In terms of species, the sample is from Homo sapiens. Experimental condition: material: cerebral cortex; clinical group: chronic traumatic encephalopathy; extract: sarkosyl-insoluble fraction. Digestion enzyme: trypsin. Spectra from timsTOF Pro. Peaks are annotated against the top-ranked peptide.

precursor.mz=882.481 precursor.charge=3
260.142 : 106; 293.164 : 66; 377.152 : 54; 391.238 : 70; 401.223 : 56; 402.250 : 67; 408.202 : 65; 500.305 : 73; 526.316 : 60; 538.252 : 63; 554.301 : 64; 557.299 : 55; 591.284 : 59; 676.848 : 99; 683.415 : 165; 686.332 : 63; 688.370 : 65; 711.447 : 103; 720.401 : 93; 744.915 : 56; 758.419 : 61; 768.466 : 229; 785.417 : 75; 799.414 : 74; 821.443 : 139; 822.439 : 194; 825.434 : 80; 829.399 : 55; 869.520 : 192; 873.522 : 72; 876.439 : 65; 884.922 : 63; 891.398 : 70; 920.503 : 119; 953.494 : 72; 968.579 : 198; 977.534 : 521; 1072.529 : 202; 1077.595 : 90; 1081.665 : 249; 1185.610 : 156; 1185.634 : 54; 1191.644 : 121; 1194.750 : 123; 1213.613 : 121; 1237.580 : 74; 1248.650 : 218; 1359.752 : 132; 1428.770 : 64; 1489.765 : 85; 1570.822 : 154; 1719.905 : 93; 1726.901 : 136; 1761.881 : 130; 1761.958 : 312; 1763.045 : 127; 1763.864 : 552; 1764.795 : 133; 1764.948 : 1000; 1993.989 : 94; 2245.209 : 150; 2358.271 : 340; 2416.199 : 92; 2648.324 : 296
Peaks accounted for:
260.142 → a2
391.238 → y3
401.223 → b3
720.401 → y6
785.417 → b14^2
821.443 → y7
920.503 → y8
977.534 → y9
1072.529 → b9
1185.610 → b10
1191.644 → y11
1248.650 → y12
2245.209 → y21
2358.271 → y22
Peptide call: C(+71.04)IIVEEGKEILVGDVGVTITDPFK (confidence 99%)
Formula: C119H197N27O38S; Monoisotopic mass: 2644.4034 Da; Explained intensity: 26%; Bond coverage: 12 of 23; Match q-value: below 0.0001; Protein match: Destrin (DSTN, P60981); Protein's organism: Homo sapiens; Precursor neutral mass: 2644.421 Da